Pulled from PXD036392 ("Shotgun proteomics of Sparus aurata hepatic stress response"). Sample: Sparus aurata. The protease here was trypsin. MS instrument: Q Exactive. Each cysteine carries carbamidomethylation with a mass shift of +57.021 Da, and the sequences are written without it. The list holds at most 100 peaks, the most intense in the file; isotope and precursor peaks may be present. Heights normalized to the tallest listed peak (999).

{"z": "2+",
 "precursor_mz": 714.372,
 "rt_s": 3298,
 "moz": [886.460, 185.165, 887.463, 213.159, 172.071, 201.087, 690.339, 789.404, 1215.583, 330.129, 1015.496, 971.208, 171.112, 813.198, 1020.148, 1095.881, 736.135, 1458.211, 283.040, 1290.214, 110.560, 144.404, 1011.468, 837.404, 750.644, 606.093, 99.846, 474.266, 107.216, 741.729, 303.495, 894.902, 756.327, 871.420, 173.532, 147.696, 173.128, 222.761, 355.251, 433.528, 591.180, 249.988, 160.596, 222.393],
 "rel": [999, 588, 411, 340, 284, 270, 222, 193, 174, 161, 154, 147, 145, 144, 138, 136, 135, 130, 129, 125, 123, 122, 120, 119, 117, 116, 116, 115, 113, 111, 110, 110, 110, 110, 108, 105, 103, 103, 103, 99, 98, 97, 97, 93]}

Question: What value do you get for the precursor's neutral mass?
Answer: M = (m/z − 1.00728) × 2 = 1426.729 Da.

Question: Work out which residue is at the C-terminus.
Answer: Arginine (R)

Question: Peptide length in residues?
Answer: It contains 13 residues.

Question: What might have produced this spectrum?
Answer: LVAEEPVTDVEAR
P(correct): 0.99

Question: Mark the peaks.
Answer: a2 (185.17) | b2 (213.16) | internal AEE (330.13) | y4 (474.27) | y6 (690.34) | y7 (789.40) | y8 (886.46) | y8 13C (887.46) | y9 (1015.50) | y11 (1215.58)

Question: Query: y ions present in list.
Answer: y4, y6, y7, y8, y9 and y11.

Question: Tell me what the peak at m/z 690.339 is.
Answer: Identity of m/z 690.339: y6 - the last 6 residues (TDVEAR), charge 1+.

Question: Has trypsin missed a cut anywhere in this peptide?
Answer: None.

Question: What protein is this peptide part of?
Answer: NADH dehydrogenase [ubiquinone] iron-sulfur protein 6, mitochondrial (NDUFS6, A0A2D1CHC7), residues 75 to 87.